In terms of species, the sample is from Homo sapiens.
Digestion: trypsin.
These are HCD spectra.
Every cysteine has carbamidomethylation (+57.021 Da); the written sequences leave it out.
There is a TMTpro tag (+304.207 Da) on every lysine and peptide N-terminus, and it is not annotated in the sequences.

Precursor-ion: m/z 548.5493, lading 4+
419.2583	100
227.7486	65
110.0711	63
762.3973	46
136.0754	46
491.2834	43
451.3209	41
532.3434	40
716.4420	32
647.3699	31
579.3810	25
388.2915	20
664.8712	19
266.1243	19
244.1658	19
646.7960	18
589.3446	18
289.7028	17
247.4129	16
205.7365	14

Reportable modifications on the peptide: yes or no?
No modification to report.

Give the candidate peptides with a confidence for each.
NLDDTAYLHQHQK
Estimated confidence: high, 99%
Competing matches: none found

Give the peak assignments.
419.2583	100 b1
227.7486	65 unknown
110.0711	63 immonium H
762.3973	46 b4
136.0754	46 immonium Y
491.2834	43 y5^2+
451.3209	41 y1
532.3434	40 b2
716.4420	32 y3
647.3699	31 b3
579.3810	25 y2
388.2915	20 unknown
664.8712	19 y8^2+
266.1243	19 HQ internal
244.1658	19 unknown
646.7960	18 unknown
589.3446	18 unknown
289.7028	17 unknown
247.4129	16 unknown
205.7365	14 unknown

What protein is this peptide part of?
Zinc finger protein 417 (ZNF417, Q8TAU3), residues 128 to 140; number of other genes with the same peptide: 1.

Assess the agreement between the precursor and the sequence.
The error is +0.1 ppm relative to the theoretical m/z of 548.5492.